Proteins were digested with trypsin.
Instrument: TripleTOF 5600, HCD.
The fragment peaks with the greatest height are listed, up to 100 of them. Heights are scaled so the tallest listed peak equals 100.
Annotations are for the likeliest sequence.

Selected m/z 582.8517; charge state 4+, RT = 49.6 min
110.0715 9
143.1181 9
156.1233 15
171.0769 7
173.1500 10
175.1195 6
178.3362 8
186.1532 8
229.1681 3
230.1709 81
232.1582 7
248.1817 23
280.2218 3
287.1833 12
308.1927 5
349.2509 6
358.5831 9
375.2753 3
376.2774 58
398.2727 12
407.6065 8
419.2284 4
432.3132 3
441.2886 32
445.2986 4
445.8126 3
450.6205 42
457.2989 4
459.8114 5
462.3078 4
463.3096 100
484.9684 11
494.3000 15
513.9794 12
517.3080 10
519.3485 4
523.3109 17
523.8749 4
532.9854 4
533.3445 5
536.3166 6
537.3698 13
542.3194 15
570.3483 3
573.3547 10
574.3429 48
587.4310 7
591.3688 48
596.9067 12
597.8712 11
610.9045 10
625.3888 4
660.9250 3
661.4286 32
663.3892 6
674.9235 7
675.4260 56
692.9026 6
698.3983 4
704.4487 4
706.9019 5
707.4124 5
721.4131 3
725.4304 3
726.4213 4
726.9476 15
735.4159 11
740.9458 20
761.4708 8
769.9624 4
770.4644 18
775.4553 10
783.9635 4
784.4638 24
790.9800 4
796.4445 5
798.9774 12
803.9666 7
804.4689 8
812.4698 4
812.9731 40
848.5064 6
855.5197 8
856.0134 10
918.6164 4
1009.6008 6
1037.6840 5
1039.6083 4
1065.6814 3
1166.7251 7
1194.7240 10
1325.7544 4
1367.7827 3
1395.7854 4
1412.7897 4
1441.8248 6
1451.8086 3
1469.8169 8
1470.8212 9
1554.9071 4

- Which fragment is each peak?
  - y1 +K[+229.1629], 376.2774
- y2 +S, 463.3096
- y2++, 232.1582
- y3 +Q, 591.3688
- y4 +L, 704.4487
- y5 +G, 761.4708
- y6 +S, 848.5064
- b1 +[+229.1629]-K[+229.1629], 587.4310
- b3++ +K[+229.1629]E, 537.3698
- b3+++, 358.5831
- b4++ +F, 610.9045
- b4+++, 407.6065
- b5++ +E, 675.4260
- b5+++, 450.6205
- b6++ +M, 740.9458
- b6+++, 494.3000
- b7++ +S, 784.4638
- b7+++, 523.3109
- b8++ +G, 812.9731
- b8+++, 542.3194
- y2-H2O, 445.2986
- y3-H2O, 573.3547
- y3-NH3, 574.3429
- y3-H2O++, 287.1833
- b7-H2O++, 775.4553
- b8-H2O++, 803.9666
- tag ion, 230.1709
- b8-H2O++ iso1, 804.4689

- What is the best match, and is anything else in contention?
  [+229.1629]-K[+229.1629]K[+229.1629]EFEMSGLQSK[+229.1629] (firm, 99%)

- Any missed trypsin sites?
  2, on the C-terminal side of K1 and K2.

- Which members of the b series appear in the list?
  b1, b3, b4, b5, b6, b7 and b8.

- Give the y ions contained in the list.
  y1, y2, y3, y4, y5 and y6.